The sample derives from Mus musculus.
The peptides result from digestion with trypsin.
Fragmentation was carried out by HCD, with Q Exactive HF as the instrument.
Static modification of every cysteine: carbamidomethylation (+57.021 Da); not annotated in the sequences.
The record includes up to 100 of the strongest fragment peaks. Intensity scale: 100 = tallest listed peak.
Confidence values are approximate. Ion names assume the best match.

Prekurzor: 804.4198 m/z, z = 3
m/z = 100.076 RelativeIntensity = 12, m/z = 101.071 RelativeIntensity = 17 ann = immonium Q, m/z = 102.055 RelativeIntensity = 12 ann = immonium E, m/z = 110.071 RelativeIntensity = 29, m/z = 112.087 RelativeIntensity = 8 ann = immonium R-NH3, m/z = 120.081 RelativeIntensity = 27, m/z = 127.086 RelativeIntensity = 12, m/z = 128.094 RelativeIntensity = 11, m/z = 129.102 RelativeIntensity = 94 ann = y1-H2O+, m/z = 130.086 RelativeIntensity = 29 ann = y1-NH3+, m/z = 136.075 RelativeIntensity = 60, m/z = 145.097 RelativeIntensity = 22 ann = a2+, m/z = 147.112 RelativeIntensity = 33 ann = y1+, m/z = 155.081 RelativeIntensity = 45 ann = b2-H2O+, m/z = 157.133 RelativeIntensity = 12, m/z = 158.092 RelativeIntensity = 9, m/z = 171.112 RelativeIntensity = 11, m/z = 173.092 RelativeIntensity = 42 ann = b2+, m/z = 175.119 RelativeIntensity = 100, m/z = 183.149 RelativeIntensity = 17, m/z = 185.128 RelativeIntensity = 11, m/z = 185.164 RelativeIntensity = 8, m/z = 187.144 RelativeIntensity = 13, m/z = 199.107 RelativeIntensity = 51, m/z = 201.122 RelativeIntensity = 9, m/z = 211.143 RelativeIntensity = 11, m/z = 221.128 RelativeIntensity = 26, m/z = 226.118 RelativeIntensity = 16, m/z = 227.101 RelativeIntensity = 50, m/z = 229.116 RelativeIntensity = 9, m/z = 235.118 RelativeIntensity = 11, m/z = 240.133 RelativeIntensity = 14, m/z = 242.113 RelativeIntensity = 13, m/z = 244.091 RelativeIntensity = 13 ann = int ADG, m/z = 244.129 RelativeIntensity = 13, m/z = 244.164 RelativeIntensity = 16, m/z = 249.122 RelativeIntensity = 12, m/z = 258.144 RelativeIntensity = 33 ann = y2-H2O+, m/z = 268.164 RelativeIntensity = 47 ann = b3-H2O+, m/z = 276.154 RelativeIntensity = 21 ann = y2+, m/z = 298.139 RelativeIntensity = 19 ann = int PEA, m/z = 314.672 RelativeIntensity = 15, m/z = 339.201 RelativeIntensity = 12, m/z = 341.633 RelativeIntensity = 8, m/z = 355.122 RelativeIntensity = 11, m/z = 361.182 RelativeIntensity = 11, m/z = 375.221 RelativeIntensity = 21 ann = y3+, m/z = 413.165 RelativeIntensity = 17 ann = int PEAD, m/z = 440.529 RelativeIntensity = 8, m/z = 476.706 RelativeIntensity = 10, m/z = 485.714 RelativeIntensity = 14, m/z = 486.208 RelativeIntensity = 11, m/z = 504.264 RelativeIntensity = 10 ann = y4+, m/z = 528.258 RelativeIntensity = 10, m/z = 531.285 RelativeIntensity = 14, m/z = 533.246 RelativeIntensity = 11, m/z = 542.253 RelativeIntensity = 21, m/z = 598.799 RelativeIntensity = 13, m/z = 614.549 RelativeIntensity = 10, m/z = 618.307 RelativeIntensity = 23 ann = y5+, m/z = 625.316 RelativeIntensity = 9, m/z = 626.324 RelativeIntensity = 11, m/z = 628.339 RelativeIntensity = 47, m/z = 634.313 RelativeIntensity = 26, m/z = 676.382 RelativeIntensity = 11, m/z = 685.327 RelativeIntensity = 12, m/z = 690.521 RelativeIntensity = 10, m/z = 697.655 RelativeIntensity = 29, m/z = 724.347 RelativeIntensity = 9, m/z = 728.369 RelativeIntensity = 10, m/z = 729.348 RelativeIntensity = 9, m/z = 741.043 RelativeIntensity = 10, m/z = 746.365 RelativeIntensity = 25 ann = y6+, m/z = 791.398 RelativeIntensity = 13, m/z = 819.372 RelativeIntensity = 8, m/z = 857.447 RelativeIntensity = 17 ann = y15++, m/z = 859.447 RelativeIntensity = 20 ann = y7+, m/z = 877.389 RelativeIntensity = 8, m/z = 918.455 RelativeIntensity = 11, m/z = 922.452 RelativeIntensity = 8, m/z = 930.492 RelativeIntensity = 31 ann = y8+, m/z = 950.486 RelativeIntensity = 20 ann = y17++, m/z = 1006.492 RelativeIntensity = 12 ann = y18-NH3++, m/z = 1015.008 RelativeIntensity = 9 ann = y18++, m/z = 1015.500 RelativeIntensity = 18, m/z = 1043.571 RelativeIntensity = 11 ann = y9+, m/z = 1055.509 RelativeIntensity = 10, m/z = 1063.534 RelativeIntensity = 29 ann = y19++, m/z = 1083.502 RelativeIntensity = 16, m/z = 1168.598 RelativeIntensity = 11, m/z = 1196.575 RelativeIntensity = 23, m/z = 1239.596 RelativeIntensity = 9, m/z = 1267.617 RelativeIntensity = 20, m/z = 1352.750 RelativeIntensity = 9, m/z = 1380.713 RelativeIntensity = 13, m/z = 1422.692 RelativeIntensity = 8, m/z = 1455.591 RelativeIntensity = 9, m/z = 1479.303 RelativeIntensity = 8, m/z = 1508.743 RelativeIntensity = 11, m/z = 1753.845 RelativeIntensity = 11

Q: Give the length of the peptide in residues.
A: Residues: 22.

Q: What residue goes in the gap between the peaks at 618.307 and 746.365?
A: Gap of 128.058 observed, consistent with residue mass 128.059 for glutamine (Q).

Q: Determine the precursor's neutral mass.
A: It comes to 2410.238 Da, via (m/z − 1.00728) × 3.

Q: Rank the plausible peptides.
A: ATLPEADGERQSILAIQNEVEK, 99%

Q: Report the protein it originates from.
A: Alpha-actinin-2 (Actn2, Q9JI91), residues 563 to 584.

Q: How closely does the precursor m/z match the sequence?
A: Since the calculated m/z is 804.4186, the error works out to +1.5 ppm.